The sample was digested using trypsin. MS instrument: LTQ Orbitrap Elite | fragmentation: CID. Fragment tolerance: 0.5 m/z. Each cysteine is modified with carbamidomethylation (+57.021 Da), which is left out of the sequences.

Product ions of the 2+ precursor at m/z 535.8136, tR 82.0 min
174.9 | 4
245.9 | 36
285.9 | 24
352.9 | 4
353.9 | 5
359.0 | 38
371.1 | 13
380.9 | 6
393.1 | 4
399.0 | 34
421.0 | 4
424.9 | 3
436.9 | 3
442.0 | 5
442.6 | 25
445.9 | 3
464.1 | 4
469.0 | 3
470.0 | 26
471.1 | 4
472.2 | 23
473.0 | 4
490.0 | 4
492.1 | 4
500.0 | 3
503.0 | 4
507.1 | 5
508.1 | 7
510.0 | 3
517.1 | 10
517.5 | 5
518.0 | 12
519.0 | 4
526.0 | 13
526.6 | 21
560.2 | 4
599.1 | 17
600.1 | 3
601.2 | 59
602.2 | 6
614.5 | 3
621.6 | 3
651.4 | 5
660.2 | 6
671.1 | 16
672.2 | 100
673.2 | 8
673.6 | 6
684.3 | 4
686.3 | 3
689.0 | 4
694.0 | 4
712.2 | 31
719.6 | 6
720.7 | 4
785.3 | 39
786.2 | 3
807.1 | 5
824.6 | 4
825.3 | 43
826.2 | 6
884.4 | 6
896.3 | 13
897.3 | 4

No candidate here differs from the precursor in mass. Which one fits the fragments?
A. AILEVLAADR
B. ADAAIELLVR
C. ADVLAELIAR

Answer: C
Count the b and y ions that match: 4 for A, 7 for B and 18 for C.

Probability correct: 0.99
Interpreted peaks:
ion	m/z
y1	174.9
y2	245.9
y3	359.0
y4	472.2
y5	601.2
y6	672.2
y7	785.3
y7(2+)	393.1
y8	884.4
y8(2+)	442.6
b3	285.9
b4	399.0
b5	470.0
b6	599.1
b7	712.2
b8	825.3
b9	896.3
b4-18	380.9
a4	371.1
precursor-18(2+)	526.6
b5 isotope	471.1
y4 isotope	473.0
b6 isotope	600.1
y5 isotope	602.2
y6 isotope	673.2
y7 isotope	786.2
b8 isotope	826.2
b9 isotope	897.3